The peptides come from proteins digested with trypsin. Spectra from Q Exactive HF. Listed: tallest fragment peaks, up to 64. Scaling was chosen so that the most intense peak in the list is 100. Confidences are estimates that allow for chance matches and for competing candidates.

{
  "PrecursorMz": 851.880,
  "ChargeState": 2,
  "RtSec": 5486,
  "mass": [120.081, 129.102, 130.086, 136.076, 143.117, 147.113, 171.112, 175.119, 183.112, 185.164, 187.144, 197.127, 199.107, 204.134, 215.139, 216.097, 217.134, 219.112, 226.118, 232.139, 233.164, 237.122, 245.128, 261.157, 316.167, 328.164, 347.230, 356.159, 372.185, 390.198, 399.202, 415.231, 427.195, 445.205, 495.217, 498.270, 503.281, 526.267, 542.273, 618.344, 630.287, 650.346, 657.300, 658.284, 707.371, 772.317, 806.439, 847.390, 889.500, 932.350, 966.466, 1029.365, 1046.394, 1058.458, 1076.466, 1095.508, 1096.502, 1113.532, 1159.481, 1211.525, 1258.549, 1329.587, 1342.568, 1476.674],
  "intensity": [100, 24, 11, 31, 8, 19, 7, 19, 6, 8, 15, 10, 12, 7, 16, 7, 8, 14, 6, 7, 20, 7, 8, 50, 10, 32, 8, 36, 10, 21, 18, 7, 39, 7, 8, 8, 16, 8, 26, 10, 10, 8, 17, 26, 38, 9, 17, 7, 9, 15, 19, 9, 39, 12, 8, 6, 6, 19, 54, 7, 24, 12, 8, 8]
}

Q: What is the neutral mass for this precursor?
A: 1701.745 Da, where the mass equals 2 times (m/z − 1.00728).

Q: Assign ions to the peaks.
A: y1 = 175.119, y2 = 232.139, y4 = 542.273, y5 = 657.300, y6 = 772.317, y7 = 932.350, y8 = 1046.394, y9 = 1159.481, y10 = 1258.549, y11 = 1329.587, y12 = 1476.674, b4 = 445.205, y8-NH3 = 1029.365, b3-H2O = 356.159, b4-H2O = 427.195, b5-H2O = 526.267, a2 = 199.107, internal-AV-CO = 143.117, internal-AV = 171.112, internal-PF-CO = 217.134, internal-FA = 219.112, internal-PF = 245.128, internal-PFA = 316.167, internal-PFAV = 415.231, Imm-F = 120.081, Imm-Y = 136.076

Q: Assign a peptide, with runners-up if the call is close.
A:
1. EPFAVINC(cam)DDFYGR (99%)

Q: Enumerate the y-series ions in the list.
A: y1, y2, y4, y5, y6, y7, y8, y9, y10, y11 and y12.

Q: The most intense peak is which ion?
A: It is Imm-F at m/z 120.081: the immonium ion of phenylalanine.